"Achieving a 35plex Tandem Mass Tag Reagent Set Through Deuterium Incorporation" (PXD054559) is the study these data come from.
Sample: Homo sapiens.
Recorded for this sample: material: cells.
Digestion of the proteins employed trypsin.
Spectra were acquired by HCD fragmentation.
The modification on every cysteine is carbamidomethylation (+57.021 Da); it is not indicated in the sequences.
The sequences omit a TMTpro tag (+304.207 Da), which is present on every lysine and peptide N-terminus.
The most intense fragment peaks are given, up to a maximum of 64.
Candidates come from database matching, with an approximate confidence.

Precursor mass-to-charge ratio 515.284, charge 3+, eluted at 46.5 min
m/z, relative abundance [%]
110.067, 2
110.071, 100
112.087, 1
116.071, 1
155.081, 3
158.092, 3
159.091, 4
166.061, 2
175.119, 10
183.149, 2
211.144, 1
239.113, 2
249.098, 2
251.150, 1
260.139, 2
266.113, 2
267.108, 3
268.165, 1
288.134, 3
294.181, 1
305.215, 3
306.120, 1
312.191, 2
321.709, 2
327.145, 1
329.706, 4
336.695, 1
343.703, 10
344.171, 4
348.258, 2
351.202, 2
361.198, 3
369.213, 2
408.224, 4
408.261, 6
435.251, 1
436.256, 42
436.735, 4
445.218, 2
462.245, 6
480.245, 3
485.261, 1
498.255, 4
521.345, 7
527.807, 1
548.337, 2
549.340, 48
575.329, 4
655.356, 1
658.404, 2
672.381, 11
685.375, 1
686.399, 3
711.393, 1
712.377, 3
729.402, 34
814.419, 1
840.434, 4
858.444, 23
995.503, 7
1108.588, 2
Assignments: [(175.119, "y1 +R"), (361.198, "y2 +W"), (462.245, "y3 +T"), (575.329, "y4 +L"), (672.381, "y5 +P"), (336.695, "y5++"), (729.402, "y6 +G"), (858.444, "y7 +E"), (995.503, "y8 +H"), (498.255, "y8++"), (1108.588, "y9 +I"), (436.256, "b1 +M"), (549.340, "b2 +I"), (686.399, "b3 +H"), (343.703, "b3++"), (408.224, "b4++ +E"), (436.735, "b5++ +G"), (485.261, "b6++ +P"), (158.092, "y1-NH3"), (344.171, "y2-NH3"), (445.218, "y3-NH3"), (655.356, "y5-NH3"), (711.393, "y6-H2O"), (712.377, "y6-NH3"), (840.434, "y7-H2O"), (408.261, "a1"), (521.345, "a2"), (658.404, "a3"), (155.081, "int. GP"), (183.149, "int. PL-CO"), (211.144, "int. PL"), (239.113, "int. HE-CO"), (249.098, "int. HE-H2O"), (251.150, "int. IH"), (260.139, "int. TW-CO"), (267.108, "int. HE"), (268.165, "int. GPL"), (288.134, "int. TW"), (294.181, "int. PLT-H2O"), (312.191, "int. PLT"), (369.213, "int. GPLT"), (110.071, "imm. H"), (112.087, "imm. R-NH3"), (159.091, "imm. W"), (305.215, "cleaved tag")]
Candidate: MIHEGPLTWR [99%]
Modifications: only the fixed ones; Elemental formula: C64[13C]7H111N17[15N]2O17S; Theoretical neutral mass: 1542.8302 Da; Intensity explained: 93%; Bond coverage: 9 of 9; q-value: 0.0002; From protein: Rho guanine nucleotide exchange factor 11 (ARHGEF11, O15085); Protein positions: 966-975; Order not fixed by the main ion series: none